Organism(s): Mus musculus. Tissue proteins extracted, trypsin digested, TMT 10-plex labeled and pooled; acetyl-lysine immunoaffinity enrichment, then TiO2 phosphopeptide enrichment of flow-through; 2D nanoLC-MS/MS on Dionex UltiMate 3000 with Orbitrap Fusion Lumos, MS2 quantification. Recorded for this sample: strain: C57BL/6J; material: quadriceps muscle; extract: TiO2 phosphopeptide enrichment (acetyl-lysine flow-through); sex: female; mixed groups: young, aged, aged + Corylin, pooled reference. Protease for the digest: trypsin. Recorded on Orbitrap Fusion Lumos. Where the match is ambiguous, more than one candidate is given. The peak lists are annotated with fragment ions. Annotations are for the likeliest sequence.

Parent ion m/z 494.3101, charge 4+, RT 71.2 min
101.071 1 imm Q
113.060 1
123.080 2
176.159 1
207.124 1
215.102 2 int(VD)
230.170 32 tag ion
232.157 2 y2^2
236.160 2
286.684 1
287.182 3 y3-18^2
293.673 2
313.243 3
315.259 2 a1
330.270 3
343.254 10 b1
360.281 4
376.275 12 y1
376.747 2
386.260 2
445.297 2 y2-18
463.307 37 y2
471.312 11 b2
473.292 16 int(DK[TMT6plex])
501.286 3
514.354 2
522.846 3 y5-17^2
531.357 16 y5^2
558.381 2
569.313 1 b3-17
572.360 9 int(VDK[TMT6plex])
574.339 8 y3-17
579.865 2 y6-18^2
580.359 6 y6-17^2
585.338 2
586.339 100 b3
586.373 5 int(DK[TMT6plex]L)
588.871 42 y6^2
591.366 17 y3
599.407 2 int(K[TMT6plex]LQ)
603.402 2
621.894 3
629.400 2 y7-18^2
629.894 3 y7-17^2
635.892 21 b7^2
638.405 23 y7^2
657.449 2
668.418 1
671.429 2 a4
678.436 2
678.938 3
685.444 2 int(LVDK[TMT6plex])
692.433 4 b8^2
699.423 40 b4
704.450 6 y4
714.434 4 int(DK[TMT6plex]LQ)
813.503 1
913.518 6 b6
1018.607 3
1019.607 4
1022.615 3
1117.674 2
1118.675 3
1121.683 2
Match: [TMT6plex]-LQDLVDK[TMT6plex]LQSK[TMT6plex]
ID confidence: confident, 99%
Could also be: none found
Elemental formula: C80[13C]12H159N18[15N]3O25; Precursor mass error: -0.8 ppm; Intensity explained: 88%; Protein: Myosin-1 (Myh1, Q5SX40); Position in protein: 1871-1881; Organism: Mus musculus; Precursor neutral mass: 1973.211 Da